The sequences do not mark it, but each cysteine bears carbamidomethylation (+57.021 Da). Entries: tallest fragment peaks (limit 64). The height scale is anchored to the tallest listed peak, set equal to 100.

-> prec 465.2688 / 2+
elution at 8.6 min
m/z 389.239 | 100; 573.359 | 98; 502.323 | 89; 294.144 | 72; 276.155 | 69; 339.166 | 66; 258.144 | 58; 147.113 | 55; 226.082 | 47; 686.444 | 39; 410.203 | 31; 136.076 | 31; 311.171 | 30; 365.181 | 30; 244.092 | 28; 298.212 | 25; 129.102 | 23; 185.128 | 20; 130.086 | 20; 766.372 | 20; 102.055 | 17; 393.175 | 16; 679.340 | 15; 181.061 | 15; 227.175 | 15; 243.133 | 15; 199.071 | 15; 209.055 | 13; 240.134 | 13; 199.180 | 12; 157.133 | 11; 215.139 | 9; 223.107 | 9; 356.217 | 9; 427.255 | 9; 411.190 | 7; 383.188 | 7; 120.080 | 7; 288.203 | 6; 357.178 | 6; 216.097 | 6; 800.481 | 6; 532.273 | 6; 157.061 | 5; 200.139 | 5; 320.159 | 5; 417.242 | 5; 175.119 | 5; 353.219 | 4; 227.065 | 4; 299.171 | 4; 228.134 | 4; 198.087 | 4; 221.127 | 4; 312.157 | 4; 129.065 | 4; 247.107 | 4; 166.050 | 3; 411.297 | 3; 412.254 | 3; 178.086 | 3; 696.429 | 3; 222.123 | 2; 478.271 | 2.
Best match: ENLALLEK
Probability correct: 0.65
Not ruled out: ENLAILEK (confidence 0.35)
Measured neutral mass: 928.523 Da
Assignments (first sequence):
147.113,y1
276.155,y2
389.239,y3
502.323,y4
573.359,y5
686.444,y6
800.481,y7
244.092,b2
357.178,b3
129.102,y1-H2O
130.086,y1-NH3
258.144,y2-H2O
226.082,b2-H2O
227.065,b2-NH3
339.166,b3-H2O
410.203,b4-H2O
411.190,b4-NH3
102.055,a1
216.097,a2
157.133,internal LA-CO
185.128,internal LA
199.180,internal LL-CO
200.139,internal NL-CO
215.139,internal LE-CO
227.175,internal LL
228.134,internal NL
243.133,internal LE
298.212,internal LAL
299.171,internal NLA
356.217,internal LLE
411.297,internal LALL
412.254,internal NLAL
427.255,internal ALLE

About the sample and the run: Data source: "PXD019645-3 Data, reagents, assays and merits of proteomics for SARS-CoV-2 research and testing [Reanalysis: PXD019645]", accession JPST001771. Recorded for this sample: material: cells. The proteins were cleaved with trypsin. Tandem mass spectra were obtained on Orbitrap Fusion Lumos.